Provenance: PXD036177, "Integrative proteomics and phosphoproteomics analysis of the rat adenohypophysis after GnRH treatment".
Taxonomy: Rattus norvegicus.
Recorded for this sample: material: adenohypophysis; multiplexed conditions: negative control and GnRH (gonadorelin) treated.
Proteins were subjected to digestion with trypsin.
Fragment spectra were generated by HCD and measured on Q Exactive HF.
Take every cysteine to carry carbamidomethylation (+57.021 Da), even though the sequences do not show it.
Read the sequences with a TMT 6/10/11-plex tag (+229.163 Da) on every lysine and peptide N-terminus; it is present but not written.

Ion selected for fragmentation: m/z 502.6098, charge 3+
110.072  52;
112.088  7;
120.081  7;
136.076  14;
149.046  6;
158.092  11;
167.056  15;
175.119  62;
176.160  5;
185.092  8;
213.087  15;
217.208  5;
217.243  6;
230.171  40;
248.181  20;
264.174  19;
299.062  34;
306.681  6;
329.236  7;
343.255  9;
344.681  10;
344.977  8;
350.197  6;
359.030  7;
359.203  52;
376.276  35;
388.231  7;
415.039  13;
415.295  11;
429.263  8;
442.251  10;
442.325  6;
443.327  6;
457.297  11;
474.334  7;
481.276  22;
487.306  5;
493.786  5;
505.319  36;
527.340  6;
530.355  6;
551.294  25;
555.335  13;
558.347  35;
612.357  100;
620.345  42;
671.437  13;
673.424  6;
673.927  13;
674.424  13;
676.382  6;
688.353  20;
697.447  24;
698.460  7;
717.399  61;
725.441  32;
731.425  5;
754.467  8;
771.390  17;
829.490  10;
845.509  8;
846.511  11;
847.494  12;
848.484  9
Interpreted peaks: y(1) 175.119, y(3) 388.231, y(4) 551.294, y(5) 688.353, y(5)^2 344.681, b(1) 343.255, b(2) 457.297, b(3) 558.347, b(4) 671.437, y(1)-17 158.092, y(6)-64 771.390, b(5)-64 754.467, a(3) 530.355, precursor-64^3 481.276, imm(H) 110.072, imm(R-17) 112.088, imm(Y) 136.076, whole tag 230.171
Plausible peptides: {"INTLM[+15.9949]HYNVR": "99%"}
Modifications: oxidation on M5; Elemental formula: C63[13C]4H109N18[15N]O18S; Calculated monoisotopic mass: 1504.8023 Da; Precursor error: +3.5 ppm; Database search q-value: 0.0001; Source protein: Plexin-B2 (Plxnb2, A6K7K6); Protein's organism: Rattus norvegicus